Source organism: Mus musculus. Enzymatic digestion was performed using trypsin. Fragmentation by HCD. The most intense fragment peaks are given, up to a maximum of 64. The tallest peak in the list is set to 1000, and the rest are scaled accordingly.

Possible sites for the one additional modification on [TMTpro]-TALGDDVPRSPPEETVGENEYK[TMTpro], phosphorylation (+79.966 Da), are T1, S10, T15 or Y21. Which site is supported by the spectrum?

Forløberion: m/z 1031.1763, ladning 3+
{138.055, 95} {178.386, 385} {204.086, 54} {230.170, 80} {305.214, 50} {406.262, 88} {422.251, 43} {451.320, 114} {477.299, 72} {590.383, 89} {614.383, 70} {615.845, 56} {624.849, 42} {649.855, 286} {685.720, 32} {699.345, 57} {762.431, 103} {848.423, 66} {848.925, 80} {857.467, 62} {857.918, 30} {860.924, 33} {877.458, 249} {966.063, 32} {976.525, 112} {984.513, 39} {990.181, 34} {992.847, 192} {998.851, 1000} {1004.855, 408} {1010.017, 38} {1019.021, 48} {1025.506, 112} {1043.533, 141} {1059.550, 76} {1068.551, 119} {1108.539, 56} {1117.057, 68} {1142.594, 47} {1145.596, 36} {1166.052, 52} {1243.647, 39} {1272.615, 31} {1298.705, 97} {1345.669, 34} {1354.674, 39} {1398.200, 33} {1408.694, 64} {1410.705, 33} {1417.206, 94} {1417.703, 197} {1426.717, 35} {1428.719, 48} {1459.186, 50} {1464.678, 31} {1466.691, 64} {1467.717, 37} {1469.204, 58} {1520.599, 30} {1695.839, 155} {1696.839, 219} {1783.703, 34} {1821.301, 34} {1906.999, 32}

The modification is located at S10, i.e. [TMTpro]-TALGDDVPRS[Phospho]PPEETVGENEYK[TMTpro]. y12++ at 848.423, y8+ at 1243.647 and y12+ at 1695.839: consistent with S10, not with T15. Localization to S10 is in line with b5+ at 762.431, b6+ at 877.458 and b7+ at 976.525; localization to T1 is not. A modification at S10 accounts for y2+ at 614.383, y6+ at 1043.533 and y12+ at 1695.839, whereas one at Y21 does not.

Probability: 0.99
Interpreted peaks:
305.214: whole tag
406.262: b1+
451.320: y1+
477.299: b2+
590.383: b3+
614.383: y2+
649.855: b10-H3PO4++
762.431: b5+
848.423: y12++
848.925: y12++ isotope
857.467: y4+
877.458: b6+
976.525: b7+
1025.506: precursor-NH3+++
1043.533: y6+
1142.594: y7+
1166.052: b19-H2O++
1243.647: y8+
1298.705: b10-H3PO4+
1354.674: y9-H2O+
1695.839: y12+
1696.839: y12+ isotope